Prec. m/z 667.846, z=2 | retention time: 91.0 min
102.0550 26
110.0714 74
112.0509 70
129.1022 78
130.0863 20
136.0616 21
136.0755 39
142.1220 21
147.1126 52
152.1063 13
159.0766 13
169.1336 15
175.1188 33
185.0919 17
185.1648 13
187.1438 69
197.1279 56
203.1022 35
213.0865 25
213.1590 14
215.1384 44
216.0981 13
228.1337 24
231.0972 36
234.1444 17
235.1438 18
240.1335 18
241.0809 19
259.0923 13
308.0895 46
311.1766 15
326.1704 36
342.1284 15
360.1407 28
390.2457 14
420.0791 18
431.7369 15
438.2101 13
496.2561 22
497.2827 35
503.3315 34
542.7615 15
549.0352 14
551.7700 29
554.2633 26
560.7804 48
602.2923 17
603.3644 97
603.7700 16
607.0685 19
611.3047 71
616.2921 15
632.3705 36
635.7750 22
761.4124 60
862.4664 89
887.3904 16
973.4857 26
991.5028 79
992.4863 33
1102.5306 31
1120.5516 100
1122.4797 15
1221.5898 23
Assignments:
| m/z | ion |
|---|---|
| 147.1126 | y1 +K |
| 234.1444 | y2 +S |
| 390.2457 | y3 +R |
| 503.3315 | y4 +L |
| 632.3705 | y5 +E |
| 761.4124 | y6 +E |
| 862.4664 | y7 +T |
| 431.7369 | y7(2+) |
| 991.5028 | y8 +E |
| 496.2561 | y8(2+) |
| 1120.5516 | y9 +E |
| 560.7804 | y9(2+) |
| 1221.5898 | y10 +T |
| 611.3047 | y10(2+) |
| 215.1384 | b2 +LT |
| 129.1022 | y1-18 |
| 130.0863 | y1-17 |
| 973.4857 | y8-18 |
| 1102.5306 | y9-18 |
| 551.7700 | y9-18(2+) |
| 602.2923 | y10-18(2+) |
| 197.1279 | b2-18 |
| 326.1704 | b3-18 |
| 542.7615 | b9-17(2+) |
| 187.1438 | a2 |
| 203.1022 | internal TE-28 |
| 213.0865 | internal TE-18 |
| 231.0972 | internal TE |
| 241.0809 | internal EE-18 |
| 259.0923 | internal EE |
| 342.1284 | internal TEE-18 |
| 360.1407 | internal TEE |
| 102.0550 | imm E |
Match: LTEETEELRSK
Match confidence: 99%
Elemental formula: C55H95N15O23 | Intensity explained: 61% | Bond coverage: 10 of 10 | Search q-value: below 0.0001 | Neutral mass: 1333.677 Da

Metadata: The biological source of the sample is Danio rerio. Conditions of this sample: material: whole brain homogenate. The digest was prepared with trypsin. Data were collected on Q Exactive.